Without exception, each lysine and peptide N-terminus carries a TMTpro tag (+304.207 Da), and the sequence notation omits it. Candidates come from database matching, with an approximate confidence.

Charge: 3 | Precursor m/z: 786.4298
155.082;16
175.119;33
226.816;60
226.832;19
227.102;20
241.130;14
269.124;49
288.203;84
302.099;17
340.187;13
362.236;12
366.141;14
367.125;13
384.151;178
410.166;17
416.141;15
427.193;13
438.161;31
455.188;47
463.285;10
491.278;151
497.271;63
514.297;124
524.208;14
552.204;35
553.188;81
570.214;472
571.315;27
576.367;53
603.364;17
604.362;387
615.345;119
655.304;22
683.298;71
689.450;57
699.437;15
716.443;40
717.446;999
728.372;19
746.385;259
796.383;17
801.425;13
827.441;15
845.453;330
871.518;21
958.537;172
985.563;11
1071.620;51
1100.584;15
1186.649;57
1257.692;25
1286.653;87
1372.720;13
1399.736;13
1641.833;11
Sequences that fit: {"GEILPGNDADLLVMTPELR": "confident"}
Modifications: only the fixed ones | Calculated mass: 2356.2633 Da | Mass error: +1.8 ppm | Explained intensity: 88% | Cleavages seen: 16 of 18 | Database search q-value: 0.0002 | Observed mass: 2356.268 Da | Residues the ladder does not order: P5-G6, P16-E17
Peak assignments:
155.082;16 (int. PG)
175.119;33 (y1+)
226.816;60 (n/a)
226.832;19 (n/a)
227.102;20 (int. PE)
241.130;14 (n/a)
269.124;49 (int. PGN)
288.203;84 (y2+)
302.099;17 (int. DAD)
340.187;13 (int. PEL)
362.236;12 (b1+)
366.141;14 (n/a)
367.125;13 (n/a)
384.151;178 (int. PGND)
410.166;17 (n/a)
416.141;15 (int. NDAD)
427.193;13 (n/a)
438.161;31 (n/a)
455.188;47 (int. PGNDA)
463.285;10 (a2+)
491.278;151 (b2+)
497.271;63 (y4-NH3+)
514.297;124 (y4+)
524.208;14 (n/a)
552.204;35 (n/a)
553.188;81 (n/a)
570.214;472 (int. PGNDAD)
571.315;27 (n/a)
576.367;53 (a3+)
603.364;17 (n/a)
604.362;387 (b3+)
615.345;119 (y5+)
655.304;22 (n/a)
683.298;71 (n/a)
689.450;57 (a4+)
699.437;15 (b4-H2O+)
716.443;40 (n/a)
717.446;999 (b4+)
728.372;19 (y6-H2O+)
746.385;259 (y6+)
796.383;17 (n/a)
801.425;13 (n/a)
827.441;15 (y7-H2O+)
845.453;330 (y7+)
871.518;21 (b6+)
958.537;172 (y8+)
985.563;11 (b7+)
1071.620;51 (y9+)
1100.584;15 (b8+)
1186.649;57 (y10+)
1257.692;25 (y11+)
1286.653;87 (b10+)
1372.720;13 (y12+)
1399.736;13 (b11+)
1641.833;11 (n/a)

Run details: The enzyme used for digestion was trypsin. What were the spectra measured on? Orbitrap Fusion Lumos.